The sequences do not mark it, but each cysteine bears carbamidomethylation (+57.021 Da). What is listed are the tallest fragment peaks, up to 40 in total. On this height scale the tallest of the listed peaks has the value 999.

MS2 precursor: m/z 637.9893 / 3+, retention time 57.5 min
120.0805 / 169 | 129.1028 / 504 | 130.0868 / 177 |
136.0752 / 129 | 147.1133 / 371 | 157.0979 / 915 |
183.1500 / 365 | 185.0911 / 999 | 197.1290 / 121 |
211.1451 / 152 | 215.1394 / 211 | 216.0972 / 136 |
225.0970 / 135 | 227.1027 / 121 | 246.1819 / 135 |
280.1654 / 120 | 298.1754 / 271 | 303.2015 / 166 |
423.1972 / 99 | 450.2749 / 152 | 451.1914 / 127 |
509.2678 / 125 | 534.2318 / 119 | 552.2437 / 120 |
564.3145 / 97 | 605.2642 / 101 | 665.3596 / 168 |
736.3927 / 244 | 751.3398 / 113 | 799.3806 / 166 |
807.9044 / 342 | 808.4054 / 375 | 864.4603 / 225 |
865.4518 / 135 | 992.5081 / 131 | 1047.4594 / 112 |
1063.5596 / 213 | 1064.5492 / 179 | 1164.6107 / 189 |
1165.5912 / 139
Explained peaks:
  120.0805 immonium F
  129.1028 y1-H2O
  130.0868 y1-NH3
  147.1133 y1
  157.0979 a2
  183.1500 internal-PL-CO
  185.0911 b2
  211.1451 internal-PL
  216.0972 internal-TN
  225.0970 internal-SH
  227.1027 internal-PE
  246.1819 y2
  280.1654 b3-H2O
  298.1754 b3
  303.2015 y3
  450.2749 y4
  451.1914 internal-PESH
  552.2437 internal-PESHT
  564.3145 y5
  665.3596 y6
  736.3927 y7
  799.3806 y15-NH3(2+)
  807.9044 y15(2+)
  808.4054 y15(2+) isotope
  864.4603 y8
  992.5081 y9
  1063.5596 y10
  1164.6107 y11
Suggested sequence: SPLPESHTAQQATNFGVK
ID confidence: 0.99
PTMs: none; Elemental formula: C83H130N24O28; Backbone bonds with an ion: 13 of 17; Protein's organism: Rattus norvegicus; Peptide ends: one end was not made by the enzyme

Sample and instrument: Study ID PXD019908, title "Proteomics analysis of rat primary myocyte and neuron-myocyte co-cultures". Species: Rattus norvegicus. Experimental condition: material: neonatal cardiomyocyte and sympathetic neuron co-culture cells; treatment: co-culture with sympathetic stellate neurons. For digestion, trypsin was used. Data acquired on Q Exactive.